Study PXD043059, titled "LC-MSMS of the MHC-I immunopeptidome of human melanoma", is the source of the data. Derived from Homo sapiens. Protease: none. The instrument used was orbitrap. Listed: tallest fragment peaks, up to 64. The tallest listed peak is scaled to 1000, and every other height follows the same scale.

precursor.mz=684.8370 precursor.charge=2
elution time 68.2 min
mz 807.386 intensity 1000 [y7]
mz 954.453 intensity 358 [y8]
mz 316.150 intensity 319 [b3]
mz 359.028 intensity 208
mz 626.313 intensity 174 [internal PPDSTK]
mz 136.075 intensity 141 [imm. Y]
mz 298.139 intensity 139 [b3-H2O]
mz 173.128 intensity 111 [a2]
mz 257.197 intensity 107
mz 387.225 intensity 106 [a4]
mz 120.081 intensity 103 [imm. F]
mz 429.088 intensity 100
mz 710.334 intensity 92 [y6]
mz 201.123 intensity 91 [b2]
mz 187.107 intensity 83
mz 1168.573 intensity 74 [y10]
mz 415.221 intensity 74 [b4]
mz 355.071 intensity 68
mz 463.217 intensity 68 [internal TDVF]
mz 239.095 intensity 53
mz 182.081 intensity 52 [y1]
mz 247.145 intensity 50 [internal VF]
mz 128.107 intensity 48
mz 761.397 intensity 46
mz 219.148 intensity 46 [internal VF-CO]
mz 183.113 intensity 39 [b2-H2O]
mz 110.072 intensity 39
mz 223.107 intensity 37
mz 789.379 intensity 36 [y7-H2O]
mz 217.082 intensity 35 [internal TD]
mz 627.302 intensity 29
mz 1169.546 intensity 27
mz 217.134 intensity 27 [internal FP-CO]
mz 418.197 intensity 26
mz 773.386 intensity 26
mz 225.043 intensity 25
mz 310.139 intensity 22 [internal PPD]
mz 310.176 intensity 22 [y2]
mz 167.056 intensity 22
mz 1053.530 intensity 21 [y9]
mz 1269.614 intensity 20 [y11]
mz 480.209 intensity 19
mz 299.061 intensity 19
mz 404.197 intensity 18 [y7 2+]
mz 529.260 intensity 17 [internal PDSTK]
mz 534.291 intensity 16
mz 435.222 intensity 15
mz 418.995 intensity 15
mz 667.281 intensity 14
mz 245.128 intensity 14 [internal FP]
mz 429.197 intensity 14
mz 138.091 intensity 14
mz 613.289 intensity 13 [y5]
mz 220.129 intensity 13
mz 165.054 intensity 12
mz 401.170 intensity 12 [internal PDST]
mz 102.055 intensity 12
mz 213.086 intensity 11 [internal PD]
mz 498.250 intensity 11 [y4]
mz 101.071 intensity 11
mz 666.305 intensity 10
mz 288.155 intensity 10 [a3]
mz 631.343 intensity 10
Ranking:
1. VTDVFPPDSTKY, probability 99%
Mods: none | Chemical formula: C63H93N13O21 | Calculated mass: 1367.6609 Da | Precursor error: -1.1 ppm | Organism: Homo sapiens | Measured neutral mass: 1367.659 Da